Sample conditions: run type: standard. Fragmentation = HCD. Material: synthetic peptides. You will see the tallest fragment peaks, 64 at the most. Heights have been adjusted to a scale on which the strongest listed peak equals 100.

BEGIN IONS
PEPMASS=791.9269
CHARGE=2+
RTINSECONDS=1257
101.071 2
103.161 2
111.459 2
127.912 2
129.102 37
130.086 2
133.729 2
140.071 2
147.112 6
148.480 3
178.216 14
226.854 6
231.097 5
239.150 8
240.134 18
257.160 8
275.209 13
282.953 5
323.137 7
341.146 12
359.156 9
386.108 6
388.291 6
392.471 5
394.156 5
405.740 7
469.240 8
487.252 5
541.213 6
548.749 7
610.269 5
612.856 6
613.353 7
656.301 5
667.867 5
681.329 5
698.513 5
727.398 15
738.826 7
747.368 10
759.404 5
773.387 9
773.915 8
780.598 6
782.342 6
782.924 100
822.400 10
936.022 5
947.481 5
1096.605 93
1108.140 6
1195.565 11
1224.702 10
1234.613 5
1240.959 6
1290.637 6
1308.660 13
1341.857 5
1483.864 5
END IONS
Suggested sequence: ETQKPYYGEVIKK [0.99]
Formula: C73H115N17O22
Calculated monoisotopic mass: 1581.8403 Da
Precursor mass error: -0.6 ppm
Matched intensity: 65%
Bond coverage: 9 of 12
Measured neutral mass: 1581.839 Da
Order not shown by the fragments: P5-Y6, Y7-E9
Fragment ions: 101.07 -> immonium Q, 129.10 -> y1-H2O+, 130.09 -> y1-NH3+, 147.11 -> y1+, 231.10 -> b2+, 257.16 -> internal QK, 275.21 -> y2+, 341.15 -> b3-H2O+, 359.16 -> b3+, 388.29 -> y3+, 469.24 -> b4-H2O+, 487.25 -> b4+, 548.75 -> b9++, 612.86 -> y10++, 613.35 -> y10++ iso1, 667.87 -> y11-H2O++, 727.40 -> y12++, 747.37 -> b6+, 782.92 -> parent-H2O++, 1096.61 -> y9+, 1195.57 -> b10+, 1224.70 -> y10+, 1290.64 -> b11-H2O+, 1308.66 -> b11+